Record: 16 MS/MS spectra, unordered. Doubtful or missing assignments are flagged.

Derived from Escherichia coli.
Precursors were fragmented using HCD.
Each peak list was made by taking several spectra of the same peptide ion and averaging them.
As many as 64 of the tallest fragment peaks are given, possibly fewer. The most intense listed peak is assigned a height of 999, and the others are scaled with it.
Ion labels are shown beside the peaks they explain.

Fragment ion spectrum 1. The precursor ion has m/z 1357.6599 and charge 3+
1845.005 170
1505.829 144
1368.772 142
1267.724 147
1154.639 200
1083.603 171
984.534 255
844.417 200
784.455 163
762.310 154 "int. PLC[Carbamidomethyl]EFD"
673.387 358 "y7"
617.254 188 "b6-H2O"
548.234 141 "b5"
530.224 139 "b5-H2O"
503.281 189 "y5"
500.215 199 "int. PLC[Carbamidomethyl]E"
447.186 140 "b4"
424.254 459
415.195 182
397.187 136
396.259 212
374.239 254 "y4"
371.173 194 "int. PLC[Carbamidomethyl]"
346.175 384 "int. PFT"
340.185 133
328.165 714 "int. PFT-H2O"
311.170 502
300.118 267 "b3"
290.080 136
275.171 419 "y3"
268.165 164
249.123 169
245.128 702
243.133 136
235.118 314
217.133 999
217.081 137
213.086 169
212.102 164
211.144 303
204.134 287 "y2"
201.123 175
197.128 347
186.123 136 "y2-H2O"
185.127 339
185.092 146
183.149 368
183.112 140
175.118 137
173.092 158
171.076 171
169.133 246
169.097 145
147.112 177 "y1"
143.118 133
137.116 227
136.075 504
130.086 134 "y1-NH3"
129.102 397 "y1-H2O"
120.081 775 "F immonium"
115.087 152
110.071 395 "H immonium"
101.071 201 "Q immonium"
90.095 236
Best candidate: SDPFTSPLC[Carbamidomethyl]EFDNVLLTPHIGGSTQEAQENIGLEVAGK, low

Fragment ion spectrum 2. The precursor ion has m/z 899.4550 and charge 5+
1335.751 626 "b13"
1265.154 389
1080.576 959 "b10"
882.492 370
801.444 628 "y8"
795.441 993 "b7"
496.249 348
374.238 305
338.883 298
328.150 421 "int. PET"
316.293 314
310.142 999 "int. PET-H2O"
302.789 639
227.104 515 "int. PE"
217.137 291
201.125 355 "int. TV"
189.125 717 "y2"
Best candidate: RLADPLEVGELAAFLASDESSYLTGTQN[Deamidated]VIDGGSTLPETVSVGI, low

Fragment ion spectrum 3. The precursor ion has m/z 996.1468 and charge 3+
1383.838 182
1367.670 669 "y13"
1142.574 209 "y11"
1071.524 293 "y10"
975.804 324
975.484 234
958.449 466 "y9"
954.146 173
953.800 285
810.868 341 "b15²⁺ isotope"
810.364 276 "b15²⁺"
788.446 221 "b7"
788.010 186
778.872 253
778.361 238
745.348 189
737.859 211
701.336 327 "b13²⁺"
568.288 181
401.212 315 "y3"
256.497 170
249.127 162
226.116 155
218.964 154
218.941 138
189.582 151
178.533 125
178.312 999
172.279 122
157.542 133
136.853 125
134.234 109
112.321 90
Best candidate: RLLGSFNHGSM[Oxidation]ANAM[Oxidation]PQALGAQATEPER, high
Molecular formula: C124H200N40O42S2
Protein's organism: Escherichia coli

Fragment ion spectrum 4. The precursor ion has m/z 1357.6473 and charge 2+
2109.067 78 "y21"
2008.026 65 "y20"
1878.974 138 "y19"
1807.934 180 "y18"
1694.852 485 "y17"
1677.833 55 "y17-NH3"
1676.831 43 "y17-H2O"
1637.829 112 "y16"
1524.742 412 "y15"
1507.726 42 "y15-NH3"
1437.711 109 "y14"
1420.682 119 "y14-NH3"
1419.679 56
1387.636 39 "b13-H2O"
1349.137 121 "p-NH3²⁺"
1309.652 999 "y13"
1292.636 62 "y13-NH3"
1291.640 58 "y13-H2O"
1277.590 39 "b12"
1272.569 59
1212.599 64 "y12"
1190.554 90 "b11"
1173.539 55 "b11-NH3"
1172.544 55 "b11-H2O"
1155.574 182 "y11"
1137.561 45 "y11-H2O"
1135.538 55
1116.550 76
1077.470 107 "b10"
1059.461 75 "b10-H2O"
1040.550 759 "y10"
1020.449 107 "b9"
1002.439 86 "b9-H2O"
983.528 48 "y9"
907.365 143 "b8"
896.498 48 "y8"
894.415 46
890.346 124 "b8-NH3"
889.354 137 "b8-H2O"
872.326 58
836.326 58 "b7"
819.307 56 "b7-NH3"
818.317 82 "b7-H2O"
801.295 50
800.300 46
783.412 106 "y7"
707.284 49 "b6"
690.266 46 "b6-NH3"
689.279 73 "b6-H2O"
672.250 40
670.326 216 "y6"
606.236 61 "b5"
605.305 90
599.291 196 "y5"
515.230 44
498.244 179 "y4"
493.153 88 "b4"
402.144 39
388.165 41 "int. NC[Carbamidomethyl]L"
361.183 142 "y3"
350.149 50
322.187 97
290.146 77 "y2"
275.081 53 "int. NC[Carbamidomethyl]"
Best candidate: SMNC[Carbamidomethyl]LTEALGLSQPGN[Deamidated]GSLLATHADR, very high
Molecular formula: C111H184N34O41S2
Protein's organism: Escherichia coli

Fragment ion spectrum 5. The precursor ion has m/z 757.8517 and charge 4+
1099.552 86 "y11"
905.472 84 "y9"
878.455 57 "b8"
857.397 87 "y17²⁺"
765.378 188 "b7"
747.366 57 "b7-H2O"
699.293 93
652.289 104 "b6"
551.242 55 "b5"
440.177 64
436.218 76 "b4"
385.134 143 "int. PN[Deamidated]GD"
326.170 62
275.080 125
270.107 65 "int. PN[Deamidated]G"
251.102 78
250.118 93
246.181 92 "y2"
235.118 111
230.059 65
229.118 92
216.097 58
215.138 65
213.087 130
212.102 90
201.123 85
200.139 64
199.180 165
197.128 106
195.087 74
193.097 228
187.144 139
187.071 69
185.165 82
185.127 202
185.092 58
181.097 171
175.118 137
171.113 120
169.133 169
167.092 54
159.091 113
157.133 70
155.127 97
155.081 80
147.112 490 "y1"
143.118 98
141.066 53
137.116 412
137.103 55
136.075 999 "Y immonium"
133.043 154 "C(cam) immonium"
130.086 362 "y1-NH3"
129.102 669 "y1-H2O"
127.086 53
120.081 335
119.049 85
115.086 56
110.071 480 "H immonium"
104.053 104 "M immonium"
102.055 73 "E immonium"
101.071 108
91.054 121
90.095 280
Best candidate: SGKYDTIIC[Carbamidomethyl]NYPN[Deamidated]GDMVGHTGVMEAAVK, high
Molecular formula: C129H202N34O44S3
Protein's organism: Escherichia coli

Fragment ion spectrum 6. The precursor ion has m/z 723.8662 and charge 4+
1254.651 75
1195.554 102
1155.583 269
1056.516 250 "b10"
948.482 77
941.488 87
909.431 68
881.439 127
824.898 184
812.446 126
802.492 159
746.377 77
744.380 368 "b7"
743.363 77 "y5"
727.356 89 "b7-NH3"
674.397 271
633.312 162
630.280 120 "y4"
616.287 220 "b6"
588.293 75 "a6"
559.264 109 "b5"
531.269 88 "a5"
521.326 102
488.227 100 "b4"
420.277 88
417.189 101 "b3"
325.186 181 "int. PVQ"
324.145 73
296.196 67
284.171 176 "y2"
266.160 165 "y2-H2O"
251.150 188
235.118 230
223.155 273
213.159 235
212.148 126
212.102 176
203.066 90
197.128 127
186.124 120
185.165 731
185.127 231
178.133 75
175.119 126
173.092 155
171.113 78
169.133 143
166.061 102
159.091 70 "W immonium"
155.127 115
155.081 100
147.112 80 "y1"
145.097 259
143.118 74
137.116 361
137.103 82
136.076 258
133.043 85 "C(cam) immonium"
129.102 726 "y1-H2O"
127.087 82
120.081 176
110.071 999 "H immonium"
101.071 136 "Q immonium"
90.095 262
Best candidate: RMEAAGKPTNKPN[Deamidated]LVC[Carbamidomethyl]GPVQIC[Carbamidomethyl]WHK, moderate; else RMEAAGKPTN[Deamidated]KPNLVC[Carbamidomethyl]GPVQIC[Carbamidomethyl]WHK, very low
Too few site-determining ions to place the modification firmly.

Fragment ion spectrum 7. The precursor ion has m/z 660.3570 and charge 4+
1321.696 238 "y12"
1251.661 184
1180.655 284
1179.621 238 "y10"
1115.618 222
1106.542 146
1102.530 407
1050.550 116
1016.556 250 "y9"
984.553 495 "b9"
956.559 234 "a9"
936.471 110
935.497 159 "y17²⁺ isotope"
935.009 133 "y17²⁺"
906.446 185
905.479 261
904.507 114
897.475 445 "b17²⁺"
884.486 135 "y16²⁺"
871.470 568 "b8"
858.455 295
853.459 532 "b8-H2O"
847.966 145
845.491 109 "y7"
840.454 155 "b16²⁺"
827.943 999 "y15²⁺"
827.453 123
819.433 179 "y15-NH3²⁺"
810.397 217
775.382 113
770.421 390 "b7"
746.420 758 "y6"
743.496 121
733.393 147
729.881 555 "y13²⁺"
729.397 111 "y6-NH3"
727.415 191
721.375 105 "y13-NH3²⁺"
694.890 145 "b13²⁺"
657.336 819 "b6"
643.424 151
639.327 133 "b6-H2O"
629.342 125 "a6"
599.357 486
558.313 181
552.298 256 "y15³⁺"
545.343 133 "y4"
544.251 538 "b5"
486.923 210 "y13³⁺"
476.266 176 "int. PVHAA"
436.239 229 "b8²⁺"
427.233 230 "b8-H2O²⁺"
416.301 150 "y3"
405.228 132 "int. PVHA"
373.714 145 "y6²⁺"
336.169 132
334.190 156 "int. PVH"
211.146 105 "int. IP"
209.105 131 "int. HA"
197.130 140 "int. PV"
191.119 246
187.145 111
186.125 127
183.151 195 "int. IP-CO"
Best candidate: RTDNGLLTIPVHAAYGNVSNEIKR, very high
Molecular formula: C114H188N36O36

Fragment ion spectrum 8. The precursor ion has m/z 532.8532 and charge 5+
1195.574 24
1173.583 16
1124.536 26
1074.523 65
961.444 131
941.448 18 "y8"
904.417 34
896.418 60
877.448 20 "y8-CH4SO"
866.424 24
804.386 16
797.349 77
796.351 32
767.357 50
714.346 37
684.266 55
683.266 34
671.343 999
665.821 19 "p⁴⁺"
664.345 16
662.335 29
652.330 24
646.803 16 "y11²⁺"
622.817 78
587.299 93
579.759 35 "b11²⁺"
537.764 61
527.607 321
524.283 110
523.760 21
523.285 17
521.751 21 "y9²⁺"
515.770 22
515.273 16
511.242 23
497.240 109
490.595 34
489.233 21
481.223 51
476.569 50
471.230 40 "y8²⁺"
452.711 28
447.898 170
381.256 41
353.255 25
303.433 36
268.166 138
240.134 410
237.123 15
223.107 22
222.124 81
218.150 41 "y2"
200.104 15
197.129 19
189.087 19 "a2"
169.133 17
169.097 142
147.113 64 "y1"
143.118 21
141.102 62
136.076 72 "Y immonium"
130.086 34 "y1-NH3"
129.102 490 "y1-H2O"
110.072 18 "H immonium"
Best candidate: SEQRDGDNKGAPLSYTPEHM[Oxidation]VNAK, high
Molecular formula: C110H174N34O41S

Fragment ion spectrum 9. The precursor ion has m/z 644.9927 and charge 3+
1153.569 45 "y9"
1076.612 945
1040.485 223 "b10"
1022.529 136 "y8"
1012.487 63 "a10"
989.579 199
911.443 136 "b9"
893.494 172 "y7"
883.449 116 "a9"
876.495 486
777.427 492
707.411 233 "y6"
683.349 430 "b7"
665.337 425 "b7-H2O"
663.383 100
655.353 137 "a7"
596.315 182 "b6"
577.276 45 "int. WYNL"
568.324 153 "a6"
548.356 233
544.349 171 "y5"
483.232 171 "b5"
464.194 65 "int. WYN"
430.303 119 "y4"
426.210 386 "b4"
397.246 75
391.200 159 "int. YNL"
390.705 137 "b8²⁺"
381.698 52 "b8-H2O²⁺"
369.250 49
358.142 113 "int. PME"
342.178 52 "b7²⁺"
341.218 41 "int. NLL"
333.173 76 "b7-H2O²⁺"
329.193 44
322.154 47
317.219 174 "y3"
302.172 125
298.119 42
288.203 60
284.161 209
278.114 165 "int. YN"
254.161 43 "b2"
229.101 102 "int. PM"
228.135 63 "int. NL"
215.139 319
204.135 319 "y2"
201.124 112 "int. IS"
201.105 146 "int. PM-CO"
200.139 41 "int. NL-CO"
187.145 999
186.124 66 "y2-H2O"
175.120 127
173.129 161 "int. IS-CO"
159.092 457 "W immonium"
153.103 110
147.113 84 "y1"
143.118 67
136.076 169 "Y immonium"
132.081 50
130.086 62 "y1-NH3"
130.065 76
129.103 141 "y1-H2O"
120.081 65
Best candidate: RPGN[Deamidated]GISPMEWYNLLGK, very high
Molecular formula: C87H133N23O25S

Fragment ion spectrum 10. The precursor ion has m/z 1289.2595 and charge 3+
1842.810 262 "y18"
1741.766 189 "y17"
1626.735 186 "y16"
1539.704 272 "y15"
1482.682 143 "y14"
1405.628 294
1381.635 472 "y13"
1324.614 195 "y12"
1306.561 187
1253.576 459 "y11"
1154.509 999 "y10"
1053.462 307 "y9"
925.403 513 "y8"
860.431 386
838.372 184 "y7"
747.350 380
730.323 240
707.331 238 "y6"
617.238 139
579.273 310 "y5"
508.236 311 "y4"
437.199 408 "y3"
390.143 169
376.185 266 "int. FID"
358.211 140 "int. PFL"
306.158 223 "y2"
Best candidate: SGM[Oxidation]N[Deamidated]PFLLDSEDVFIDLLTDSGTGAVTQSMQAAMMR, high
Molecular formula: C163H261N41O59S4
Protein's organism: Escherichia coli

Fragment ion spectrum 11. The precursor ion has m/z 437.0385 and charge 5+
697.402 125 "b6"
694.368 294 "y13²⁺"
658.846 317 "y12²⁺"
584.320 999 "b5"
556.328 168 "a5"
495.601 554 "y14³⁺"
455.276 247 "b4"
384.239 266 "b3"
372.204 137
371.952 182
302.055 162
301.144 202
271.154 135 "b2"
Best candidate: RNLAELPASAAHSHQHSVKK, high
Molecular formula: C93H153N33O28

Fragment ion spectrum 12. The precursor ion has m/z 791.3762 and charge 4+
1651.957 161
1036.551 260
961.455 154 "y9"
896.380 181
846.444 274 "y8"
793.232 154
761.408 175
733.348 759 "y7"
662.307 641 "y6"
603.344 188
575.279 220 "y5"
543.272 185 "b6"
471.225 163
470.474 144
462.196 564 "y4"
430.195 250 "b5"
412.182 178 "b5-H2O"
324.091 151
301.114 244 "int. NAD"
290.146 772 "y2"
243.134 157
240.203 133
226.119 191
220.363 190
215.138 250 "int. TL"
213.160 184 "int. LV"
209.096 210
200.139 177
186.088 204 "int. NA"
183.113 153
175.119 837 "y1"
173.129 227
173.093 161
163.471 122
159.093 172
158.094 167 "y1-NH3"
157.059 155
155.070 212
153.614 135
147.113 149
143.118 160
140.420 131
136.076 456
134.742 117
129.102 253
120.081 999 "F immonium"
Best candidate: SDGGLLVTLAEM[Oxidation]AFAGHC[Carbamidomethyl]GINADIASLGDDR, high
Molecular formula: C132H212N38O48S2

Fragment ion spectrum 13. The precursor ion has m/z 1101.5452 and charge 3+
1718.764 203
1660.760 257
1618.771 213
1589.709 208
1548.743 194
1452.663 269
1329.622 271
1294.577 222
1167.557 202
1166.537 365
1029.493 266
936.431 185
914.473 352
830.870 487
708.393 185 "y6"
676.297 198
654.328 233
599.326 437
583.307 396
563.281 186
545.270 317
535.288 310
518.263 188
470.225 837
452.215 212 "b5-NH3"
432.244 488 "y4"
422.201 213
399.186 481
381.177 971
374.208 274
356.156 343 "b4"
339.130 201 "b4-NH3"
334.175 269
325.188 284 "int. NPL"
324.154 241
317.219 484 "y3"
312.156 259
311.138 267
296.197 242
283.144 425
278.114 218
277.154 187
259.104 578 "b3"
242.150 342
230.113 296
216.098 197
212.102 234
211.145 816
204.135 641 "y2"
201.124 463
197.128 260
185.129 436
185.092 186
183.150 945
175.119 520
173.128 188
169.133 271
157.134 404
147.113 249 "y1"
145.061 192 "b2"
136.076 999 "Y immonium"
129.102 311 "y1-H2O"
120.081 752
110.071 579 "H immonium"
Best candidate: SGNPLDSVTQM[Oxidation]GAQVSHGQLETILN[Deamidated]YIDIGK, moderate; else SGN[Deamidated]PLDSVTQM[Oxidation]GAQVSHGQLETILNYIDIGK, very low
Too few site-determining ions to place the modification firmly.
Protein's organism: Escherichia coli

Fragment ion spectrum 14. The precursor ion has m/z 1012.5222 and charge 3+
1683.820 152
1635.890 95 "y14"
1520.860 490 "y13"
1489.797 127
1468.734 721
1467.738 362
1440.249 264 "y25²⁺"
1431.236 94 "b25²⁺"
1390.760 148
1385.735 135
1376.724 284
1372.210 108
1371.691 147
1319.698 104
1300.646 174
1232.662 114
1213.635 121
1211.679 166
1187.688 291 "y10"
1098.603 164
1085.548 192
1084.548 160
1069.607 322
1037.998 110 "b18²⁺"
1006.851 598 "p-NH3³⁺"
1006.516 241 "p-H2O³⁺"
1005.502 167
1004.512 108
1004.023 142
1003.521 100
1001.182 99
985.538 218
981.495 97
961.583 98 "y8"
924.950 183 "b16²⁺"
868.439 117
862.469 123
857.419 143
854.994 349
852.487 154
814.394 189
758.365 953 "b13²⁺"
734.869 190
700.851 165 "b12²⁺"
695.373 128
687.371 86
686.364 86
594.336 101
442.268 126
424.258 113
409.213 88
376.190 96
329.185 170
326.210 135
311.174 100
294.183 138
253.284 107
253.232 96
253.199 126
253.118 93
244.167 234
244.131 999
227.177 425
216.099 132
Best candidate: RHGAVSVMQYRDDGYLPEALLNYLVR, high
Molecular formula: C135H211N39O39S
Protein's organism: Escherichia coli

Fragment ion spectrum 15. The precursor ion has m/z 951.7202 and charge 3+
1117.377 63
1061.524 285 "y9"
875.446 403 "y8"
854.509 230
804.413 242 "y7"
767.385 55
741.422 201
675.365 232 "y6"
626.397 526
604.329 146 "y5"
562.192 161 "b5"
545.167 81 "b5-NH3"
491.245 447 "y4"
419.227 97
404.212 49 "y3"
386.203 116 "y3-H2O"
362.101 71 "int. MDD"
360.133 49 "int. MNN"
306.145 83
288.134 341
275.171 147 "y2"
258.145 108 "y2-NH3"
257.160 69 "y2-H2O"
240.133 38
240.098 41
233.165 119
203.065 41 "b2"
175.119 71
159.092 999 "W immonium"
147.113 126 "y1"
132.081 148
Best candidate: SDMNNPADDN[Deamidated]N[Deamidated]GAMDDLWAEALSEQK, moderate

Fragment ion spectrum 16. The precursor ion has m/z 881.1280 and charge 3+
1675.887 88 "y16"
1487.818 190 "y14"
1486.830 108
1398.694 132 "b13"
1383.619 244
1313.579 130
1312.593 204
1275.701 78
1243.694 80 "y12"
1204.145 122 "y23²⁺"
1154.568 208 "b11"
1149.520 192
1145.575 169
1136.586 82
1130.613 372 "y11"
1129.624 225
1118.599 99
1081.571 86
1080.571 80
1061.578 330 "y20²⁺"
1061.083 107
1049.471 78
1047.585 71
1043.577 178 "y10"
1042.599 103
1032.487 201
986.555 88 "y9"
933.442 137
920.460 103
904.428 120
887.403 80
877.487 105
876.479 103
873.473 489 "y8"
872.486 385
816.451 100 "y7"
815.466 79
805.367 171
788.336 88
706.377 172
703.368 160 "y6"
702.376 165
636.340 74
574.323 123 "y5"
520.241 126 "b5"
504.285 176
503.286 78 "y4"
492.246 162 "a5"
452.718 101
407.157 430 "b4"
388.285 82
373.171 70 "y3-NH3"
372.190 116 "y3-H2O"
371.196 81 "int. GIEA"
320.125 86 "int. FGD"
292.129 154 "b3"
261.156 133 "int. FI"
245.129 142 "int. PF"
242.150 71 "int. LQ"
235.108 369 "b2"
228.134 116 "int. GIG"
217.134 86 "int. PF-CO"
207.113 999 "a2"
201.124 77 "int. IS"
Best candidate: SFGDIPLVHGMPFISGIGIEALQN[Deamidated]K, high
Molecular formula: C121H189N29O35S
Protein's organism: Escherichia coli